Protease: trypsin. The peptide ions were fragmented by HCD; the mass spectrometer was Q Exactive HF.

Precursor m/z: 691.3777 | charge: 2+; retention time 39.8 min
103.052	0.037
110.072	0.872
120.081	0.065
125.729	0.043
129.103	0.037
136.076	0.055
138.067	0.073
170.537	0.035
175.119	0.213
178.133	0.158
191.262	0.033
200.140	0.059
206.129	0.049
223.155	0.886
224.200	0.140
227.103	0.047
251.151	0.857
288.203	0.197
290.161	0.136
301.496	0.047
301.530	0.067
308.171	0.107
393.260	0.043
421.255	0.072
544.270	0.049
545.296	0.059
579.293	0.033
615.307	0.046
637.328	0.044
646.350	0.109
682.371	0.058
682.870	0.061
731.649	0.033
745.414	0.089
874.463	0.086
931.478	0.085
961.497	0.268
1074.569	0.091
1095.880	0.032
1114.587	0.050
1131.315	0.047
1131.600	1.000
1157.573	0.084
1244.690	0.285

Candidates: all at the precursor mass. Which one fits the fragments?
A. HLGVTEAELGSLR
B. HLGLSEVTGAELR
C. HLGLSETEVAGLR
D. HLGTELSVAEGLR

B, namely HLGLSEVTGAELR. Matches (b and y ions) = 10 for A, 14 for B, 12 for C and 8 for D.

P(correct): 99%
Ion assignments: imm. H at 110.072, y1 at 175.119, a2 at 223.155, b2 at 251.151, y2 at 288.203, b3-H2O at 290.161, b3 at 308.171, a4 at 393.260, b4 at 421.255, y5 at 545.296, b6 at 637.328, y6 at 646.350, prec-H2O++ at 682.371, prec-NH3++ at 682.870, y7 at 745.414, y8 at 874.463, y9 at 961.497, y10 at 1074.569, y11-NH3 at 1114.587, y11 at 1131.600, y12 at 1244.690